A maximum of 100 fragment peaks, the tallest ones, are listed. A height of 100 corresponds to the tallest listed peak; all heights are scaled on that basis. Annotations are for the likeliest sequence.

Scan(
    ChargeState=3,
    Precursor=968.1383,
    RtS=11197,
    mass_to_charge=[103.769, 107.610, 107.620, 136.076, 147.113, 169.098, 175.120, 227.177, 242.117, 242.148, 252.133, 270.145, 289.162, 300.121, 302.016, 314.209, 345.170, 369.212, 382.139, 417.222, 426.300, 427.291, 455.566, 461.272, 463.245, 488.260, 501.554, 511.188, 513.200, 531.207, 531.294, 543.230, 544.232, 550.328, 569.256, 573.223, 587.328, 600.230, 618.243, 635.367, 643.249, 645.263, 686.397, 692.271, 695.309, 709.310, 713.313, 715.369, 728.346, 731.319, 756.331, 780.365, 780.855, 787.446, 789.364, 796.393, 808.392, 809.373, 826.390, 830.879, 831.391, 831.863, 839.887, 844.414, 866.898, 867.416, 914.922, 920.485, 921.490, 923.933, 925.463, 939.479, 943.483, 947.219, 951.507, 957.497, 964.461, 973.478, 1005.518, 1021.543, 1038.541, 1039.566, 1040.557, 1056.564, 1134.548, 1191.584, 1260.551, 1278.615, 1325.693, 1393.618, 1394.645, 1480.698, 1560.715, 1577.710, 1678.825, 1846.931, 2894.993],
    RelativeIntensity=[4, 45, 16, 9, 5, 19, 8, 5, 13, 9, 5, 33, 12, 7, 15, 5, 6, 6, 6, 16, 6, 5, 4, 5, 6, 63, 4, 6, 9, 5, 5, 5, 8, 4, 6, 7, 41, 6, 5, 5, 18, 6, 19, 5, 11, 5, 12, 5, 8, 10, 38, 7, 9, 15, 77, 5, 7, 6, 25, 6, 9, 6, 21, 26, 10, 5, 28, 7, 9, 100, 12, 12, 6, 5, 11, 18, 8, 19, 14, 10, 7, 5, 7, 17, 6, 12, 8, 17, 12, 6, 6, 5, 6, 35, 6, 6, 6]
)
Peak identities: y1 = 175.12, y2 = 289.16, y3 = 417.22, y4 = 488.26, y5 = 587.33, y6 = 686.40, y7 = 787.45, y8 = 1005.52, y9 = 1134.55, y10 = 1191.58, y11 = 1278.62, y12 = 1393.62, y14 = 1577.71, y14^2 = 789.36, y15^2 = 839.89, y17^2 = 923.93, y18^2 = 973.48, b5 = 531.21, b6 = 618.24, b7 = 731.32, b8 = 844.41, b9 = 957.50, b10 = 1056.56, b13 = 1325.69, y14-NH3 = 1560.72, y14-H2O^2 = 780.37, y14-NH3^2 = 780.86, y15-H2O^2 = 830.88, y16-NH3^2 = 866.90, y17-H2O^2 = 914.92, y18-H2O^2 = 964.46, b5-H2O = 513.20, b6-H2O = 600.23, b7-H2O = 713.31, b8-H2O = 826.39, b9-H2O = 939.48, b10-H2O = 1038.54, int PA = 169.10, int LI = 227.18, int PAT-H2O = 252.13, int PAT = 270.15, int PSD = 300.12, int SLI = 314.21, int VPAT = 369.21, int SLII = 427.29, int PATPSD = 569.26
Putative peptide: EDGTQSLIIVPATPSDSGEW[Dioxidation]TVVAQNR
P(correct): 90%
Other candidates: none
Precursor error: -2.1 ppm; Backbone bonds with an ion: 20 of 26; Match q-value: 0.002; Taxon: Homo sapiens; Precursor neutral mass: 2901.393 Da

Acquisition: In terms of species, the sample is from Homo sapiens. Conditions of this sample: run type: pooled QC; method: Q Exactive HF-X, label-free data-dependent acquisition, unfractionated. Digestion enzyme: trypsin. Peptides were fragmented with HCD.